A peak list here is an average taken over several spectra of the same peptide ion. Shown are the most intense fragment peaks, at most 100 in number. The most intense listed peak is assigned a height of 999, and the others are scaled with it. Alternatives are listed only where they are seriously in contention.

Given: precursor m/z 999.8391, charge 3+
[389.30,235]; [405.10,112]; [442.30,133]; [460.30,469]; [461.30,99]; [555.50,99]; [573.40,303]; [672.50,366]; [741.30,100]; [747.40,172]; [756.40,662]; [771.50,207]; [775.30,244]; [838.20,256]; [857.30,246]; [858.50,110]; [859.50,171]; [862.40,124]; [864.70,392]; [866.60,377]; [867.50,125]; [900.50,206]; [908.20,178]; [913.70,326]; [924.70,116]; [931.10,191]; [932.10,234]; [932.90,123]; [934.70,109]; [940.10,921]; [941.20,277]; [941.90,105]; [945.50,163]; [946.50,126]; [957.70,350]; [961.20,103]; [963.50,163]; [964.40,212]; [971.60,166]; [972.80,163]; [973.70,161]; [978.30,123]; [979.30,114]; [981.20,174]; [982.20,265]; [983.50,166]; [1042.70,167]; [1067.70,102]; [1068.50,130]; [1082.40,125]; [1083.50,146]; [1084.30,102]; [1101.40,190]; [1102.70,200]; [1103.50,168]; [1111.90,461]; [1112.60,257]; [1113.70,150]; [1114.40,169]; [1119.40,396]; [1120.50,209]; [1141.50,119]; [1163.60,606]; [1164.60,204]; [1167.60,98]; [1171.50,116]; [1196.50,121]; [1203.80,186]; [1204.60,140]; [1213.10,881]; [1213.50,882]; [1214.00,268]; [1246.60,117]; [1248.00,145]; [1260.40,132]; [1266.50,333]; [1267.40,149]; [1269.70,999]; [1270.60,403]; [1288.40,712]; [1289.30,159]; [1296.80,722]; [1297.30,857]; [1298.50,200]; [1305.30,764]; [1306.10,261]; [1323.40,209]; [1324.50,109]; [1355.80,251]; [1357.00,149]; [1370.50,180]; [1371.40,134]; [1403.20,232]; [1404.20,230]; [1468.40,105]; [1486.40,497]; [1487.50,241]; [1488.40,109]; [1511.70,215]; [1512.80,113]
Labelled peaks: y3+ (389.30), b4+ (405.10), y4+ (460.30), y4+ iso1 (461.30), y5+ (573.40), y6+ (672.50), y14++ (756.40), y7+ (771.50), b7+ (775.30), y15++ (838.20), b8+ (862.40), y16++ (866.60), y8+ (900.50), b17++ (913.70), y17++ (940.10), b9-H2O+ (945.50), b9-H2O+ iso1 (946.50), b9+ (963.50), y9+ (971.60), y10+ (1042.70), y20++ (1068.50), b11-H2O+ (1101.40), y21++ (1111.90), b11+ (1119.40), b11+ iso1 (1120.50), b22++ (1163.60), y11+ (1171.50), b23++ (1213.50), b12+ (1266.50), b12+ iso1 (1267.40), b24++ (1269.70), y24++ (1297.30), b25++ (1305.30), b26++ (1355.80), y14+ (1511.70), y14+ iso1 (1512.80)
Candidate: SVAFPC[+57.0215]ISTGVFGYPNEEAAEVVLATLR (99%)
Modifications: carbamidomethylation on C6
Chemical formula: C135H209N33O42S
Intensity explained: 48%
From protein: ADP-ribose glycohydrolase MACROD1 (Macrod1, Q8K4G6)
Protein's organism: Rattus norvegicus
Order not shown by the fragments: S1-F4, P5-I7, G10-V11, P15-E17, L27-R28

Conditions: organism=Rattus norvegicus. Note that fragmentation was by CID. Fragment m/z values are accurate only to about 0.5.